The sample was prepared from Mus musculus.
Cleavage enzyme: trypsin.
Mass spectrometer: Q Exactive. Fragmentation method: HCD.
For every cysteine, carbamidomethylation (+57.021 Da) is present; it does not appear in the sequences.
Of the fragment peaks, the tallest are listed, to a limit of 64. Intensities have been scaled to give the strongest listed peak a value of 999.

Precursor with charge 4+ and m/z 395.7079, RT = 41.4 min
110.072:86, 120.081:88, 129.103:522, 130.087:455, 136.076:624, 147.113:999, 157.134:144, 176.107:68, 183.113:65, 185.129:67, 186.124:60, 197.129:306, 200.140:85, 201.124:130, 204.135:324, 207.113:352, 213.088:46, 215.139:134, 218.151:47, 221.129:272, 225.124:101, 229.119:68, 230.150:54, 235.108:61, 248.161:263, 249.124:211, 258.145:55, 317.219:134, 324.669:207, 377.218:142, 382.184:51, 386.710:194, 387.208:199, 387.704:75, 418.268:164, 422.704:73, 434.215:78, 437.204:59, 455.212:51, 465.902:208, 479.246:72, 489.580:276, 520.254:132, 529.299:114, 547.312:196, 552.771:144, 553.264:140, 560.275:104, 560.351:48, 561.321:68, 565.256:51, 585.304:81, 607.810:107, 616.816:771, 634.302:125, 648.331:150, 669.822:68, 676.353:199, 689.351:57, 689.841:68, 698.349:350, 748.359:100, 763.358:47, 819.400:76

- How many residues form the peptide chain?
  A total of 13 residues.

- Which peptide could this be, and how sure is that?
  IAYLRAEDSEREK, probability 99%

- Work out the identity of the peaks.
  129.10 → y1-H2O
130.09 → y1-NH3
136.08 → Y immonium
147.11 → y1
157.13 → a2
185.13 → b2
207.11 → internal AY-CO
235.11 → internal AY
258.15 → y2-H2O
324.67 → y5 2+
382.18 → y6 2+
465.90 → y11 3+
489.58 → y12 3+
560.28 → y9 2+
607.81 → y10-H2O 2+
616.82 → y10 2+
648.33 → y5
689.84 → y11-NH3 2+
698.35 → y11 2+
763.36 → y6

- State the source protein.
  Mitochondrial potassium channel (Ccdc51, Q3URS9), residues 163 to 175.

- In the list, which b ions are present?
  b2.

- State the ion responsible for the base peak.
  The peak at m/z 147.113 is assigned to y1, which represents the last residue (K), charge 1+.

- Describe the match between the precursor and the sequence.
  By calculation the m/z is 395.7073, which means an error of +1.5 ppm.